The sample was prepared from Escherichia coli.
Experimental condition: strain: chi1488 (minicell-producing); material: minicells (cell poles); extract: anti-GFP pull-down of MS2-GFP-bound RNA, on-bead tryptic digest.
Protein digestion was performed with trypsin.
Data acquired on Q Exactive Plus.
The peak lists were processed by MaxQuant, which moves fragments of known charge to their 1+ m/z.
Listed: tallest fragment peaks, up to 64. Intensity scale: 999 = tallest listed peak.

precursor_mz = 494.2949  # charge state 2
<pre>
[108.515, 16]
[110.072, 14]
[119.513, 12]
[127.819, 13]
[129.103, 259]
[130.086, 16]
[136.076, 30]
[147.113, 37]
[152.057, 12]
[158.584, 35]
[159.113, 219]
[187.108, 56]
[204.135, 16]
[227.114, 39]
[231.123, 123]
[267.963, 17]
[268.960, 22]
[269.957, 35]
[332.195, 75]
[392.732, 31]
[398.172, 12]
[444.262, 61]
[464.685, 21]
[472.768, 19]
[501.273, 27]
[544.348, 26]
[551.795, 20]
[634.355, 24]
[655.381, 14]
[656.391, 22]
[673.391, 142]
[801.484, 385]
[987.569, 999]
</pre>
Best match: SVKEVIGQK
Assignment confidence: 98%
Competing matches: none in contention
Modifications: none; Molecular formula: C43H78N12O14; Mass error: -0.8 ppm; Intensity explained: 44%; Bonds covered: 5 of 8; From protein: Respiratory nitrate reductase 1 alpha chain (narG, P09152); Residues: 1070-1078; Protein's organism: Escherichia coli; Precursor neutral mass: 986.575 Da
Labelled peaks:
  129.10 y1-H2O
  130.09 y1-NH3
  147.11 y1
  159.11 a2
  187.11 b2
  332.20 y3
  392.73 y7-NH3(2+)
  544.35 y5
  655.38 y6-H2O
  673.39 y6
  801.48 y7